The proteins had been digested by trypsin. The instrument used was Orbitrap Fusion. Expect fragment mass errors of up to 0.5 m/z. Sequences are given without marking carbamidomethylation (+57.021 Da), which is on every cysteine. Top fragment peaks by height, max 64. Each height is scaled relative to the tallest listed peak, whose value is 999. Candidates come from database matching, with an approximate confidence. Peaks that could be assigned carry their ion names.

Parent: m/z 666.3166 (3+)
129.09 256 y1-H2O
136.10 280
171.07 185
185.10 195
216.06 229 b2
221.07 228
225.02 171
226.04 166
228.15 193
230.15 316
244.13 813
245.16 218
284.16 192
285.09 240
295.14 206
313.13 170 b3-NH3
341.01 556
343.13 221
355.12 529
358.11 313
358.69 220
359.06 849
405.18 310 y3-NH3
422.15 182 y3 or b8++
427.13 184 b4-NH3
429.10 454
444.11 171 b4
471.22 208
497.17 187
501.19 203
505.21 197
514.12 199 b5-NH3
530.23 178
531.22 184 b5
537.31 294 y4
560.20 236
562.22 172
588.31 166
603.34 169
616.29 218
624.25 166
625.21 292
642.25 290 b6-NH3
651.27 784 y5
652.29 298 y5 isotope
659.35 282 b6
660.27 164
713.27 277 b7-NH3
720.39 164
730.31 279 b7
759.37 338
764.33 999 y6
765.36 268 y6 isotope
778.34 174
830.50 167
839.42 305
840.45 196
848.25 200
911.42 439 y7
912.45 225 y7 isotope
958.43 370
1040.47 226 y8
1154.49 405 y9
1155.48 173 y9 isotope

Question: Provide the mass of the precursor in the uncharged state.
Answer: Computed: 1995.928 Da. Method: (m/z − 1.00728) × 3.

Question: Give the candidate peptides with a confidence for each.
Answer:
- TNNNSQAINEFINDQFK - 0.99